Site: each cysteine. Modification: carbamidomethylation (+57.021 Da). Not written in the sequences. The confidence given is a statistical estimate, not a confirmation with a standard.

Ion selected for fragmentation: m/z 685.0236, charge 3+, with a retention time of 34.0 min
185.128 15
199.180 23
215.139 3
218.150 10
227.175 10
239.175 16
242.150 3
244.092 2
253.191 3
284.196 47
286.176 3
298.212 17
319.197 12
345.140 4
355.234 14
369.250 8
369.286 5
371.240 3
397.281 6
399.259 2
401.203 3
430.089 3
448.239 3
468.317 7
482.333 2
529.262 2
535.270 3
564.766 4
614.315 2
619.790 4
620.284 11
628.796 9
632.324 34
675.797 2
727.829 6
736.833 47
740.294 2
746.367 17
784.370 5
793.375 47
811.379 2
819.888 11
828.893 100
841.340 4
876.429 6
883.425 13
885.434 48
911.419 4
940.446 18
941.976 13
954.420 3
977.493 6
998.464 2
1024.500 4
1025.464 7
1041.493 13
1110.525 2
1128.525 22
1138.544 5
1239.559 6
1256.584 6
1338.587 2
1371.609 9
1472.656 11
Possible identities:
* VAIIALTDQSTGHNPSETAK | 99%
Molecular formula: C87H145N25O32; Monoisotopic mass: 2052.0487 Da; Error: +0.1 ppm; Bond coverage: 18 of 19; Taxon: Chaetomium thermophilum; Precursor neutral mass: 2052.049 Da; Residues the ladder does not order: A19-K20
What each peak is:
185.128,internal-AI
199.180,internal-II-28
215.139,internal-LT
218.150,y2
227.175,internal-II
244.092,internal-DQ
284.196,b3
286.176,internal-ALT
298.212,internal-AII
319.197,y3
345.140,internal-TDQ
369.250,internal-AIIA
369.286,a4
397.281,b4
399.259,internal-IALT
401.203,internal-ALTD
448.239,y4
468.317,b5
535.270,y5
564.766,y11^2+
614.315,y6-18
619.790,y12-18^2+
620.284,y12-17^2+
628.796,y12^2+
632.324,y6
727.829,y14-18^2+
736.833,y14^2+
746.367,y7
784.370,y15-18^2+
793.375,y15^2+
819.888,y16-18^2+
828.893,y16^2+
876.429,y17-18^2+
883.425,y8
885.434,y17^2+
940.446,y9
941.976,y18^2+
977.493,y19^2+
1041.493,y10
1110.525,y11-18
1128.525,y11
1239.559,y12-17
1256.584,y12
1371.609,y13
1472.656,y14

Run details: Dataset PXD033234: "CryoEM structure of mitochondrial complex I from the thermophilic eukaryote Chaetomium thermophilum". Source organism: Thermochaetoides thermophila. Sample conditions: material: purified mitochondrial complex I. The proteins were cleaved with trypsin. Instrument: Orbitrap Fusion Lumos; fragmentation: HCD.